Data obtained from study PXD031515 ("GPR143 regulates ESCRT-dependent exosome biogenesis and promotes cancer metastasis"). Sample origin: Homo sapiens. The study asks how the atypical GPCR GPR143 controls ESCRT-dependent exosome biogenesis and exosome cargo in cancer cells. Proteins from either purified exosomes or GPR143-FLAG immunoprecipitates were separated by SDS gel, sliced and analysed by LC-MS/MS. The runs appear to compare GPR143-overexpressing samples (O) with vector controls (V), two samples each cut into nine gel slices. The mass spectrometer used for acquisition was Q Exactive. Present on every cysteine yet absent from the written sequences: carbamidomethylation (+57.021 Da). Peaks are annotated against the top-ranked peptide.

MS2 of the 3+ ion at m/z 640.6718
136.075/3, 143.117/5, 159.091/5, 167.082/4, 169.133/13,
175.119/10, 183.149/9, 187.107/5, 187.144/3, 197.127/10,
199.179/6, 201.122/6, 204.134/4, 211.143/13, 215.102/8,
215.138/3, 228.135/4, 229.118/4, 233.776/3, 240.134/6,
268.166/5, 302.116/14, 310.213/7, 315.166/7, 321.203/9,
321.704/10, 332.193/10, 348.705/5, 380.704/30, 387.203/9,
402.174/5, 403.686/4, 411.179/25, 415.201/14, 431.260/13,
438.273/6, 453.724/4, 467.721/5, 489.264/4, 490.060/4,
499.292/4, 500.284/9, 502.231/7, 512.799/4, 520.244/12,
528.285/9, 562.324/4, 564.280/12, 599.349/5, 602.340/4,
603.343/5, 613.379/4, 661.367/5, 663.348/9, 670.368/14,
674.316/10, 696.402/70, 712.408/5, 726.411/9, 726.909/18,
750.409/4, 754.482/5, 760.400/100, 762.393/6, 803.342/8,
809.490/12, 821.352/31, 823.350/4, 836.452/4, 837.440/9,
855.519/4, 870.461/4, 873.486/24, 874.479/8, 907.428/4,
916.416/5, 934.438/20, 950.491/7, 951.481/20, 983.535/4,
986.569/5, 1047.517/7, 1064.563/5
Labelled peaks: y1 = 175.119, y4 = 564.280, y5 = 663.348, y6 = 760.400, y6^2 = 380.704, y7 = 873.486, y8 = 986.569, b2 = 215.138, b5 = 520.244, b7 = 674.316, b8 = 821.352, b9 = 934.438, b10 = 1047.517, y3-CH4SO = 387.203, y4-CH4SO = 500.284, y5-CH4SO = 599.349, y6-CH4SO = 696.402, y6-CH4SO^2 = 348.705, y7-CH4SO = 809.490, b2-H2O = 197.127, b5-H2O = 502.231, b8-H2O = 803.342, a2 = 187.144, internal PGM(ox) = 302.116, internal LPV = 310.213, internal PGM(ox)I = 415.201, internal PGM(ox)IL = 528.285, y7 iso1 = 874.479
Best match: ITM(ox)SAPGM(ox)ILLPVIM(ox)ER 99%
Mods: oxidation on M3, oxidation on M8 and oxidation on M15; Calculated monoisotopic mass: 1918.9930 Da; Mass error: +0.3 ppm; Bonds covered: 10 of 16